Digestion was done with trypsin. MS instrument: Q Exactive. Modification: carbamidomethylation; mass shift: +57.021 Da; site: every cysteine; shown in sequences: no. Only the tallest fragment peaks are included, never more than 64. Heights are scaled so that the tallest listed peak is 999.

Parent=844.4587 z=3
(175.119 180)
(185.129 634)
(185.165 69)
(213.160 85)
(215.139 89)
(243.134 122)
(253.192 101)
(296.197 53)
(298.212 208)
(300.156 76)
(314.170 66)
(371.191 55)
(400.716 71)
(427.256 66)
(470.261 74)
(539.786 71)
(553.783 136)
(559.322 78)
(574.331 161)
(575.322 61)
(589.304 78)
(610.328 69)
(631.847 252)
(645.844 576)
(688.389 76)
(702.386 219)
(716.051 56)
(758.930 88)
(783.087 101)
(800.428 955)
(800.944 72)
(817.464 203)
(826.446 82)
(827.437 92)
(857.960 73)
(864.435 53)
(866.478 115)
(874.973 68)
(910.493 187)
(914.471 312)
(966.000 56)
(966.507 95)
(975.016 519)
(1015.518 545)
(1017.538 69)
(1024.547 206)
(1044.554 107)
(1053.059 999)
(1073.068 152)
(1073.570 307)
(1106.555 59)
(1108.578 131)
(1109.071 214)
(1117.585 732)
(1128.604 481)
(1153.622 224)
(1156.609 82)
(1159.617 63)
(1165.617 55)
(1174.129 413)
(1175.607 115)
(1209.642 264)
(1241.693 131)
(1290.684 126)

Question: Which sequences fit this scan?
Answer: IALEGVEADRVHILTNPETAAGVR
Chance of being right: 0.99

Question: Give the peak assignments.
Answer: 175.119 -> y1; 574.331 -> y6; 800.428 -> y8; 400.716 -> y8^2; 914.471 -> y9; 1015.518 -> y10; 1128.604 -> y11; 1241.693 -> y12; 817.464 -> y15^2; 874.973 -> y16^2; 910.493 -> y17^2; 975.016 -> y18^2; 1024.547 -> y19^2; 1053.059 -> y20^2; 1117.585 -> y21^2; 1174.129 -> y22^2; 783.087 -> y22^3; 1209.642 -> y23^2; 185.129 -> b2; 298.212 -> b3; 427.256 -> b4; 1153.622 -> b11; 1290.684 -> b12; 645.844 -> b12^2; 702.386 -> b13^2; 758.930 -> b14^2; 866.478 -> b16^2; 966.507 -> y18-17^2; 1044.554 -> y20-17^2; 1108.578 -> y21-18^2; 1109.071 -> y21-17^2; 1165.617 -> y22-17^2; 800.944 -> b15-17^2; 857.960 -> b16-17^2; 215.139 -> int. LT; 243.134 -> int. LE; 300.156 -> int. LEG; 314.170 -> int. ALE; 371.191 -> int. ALEG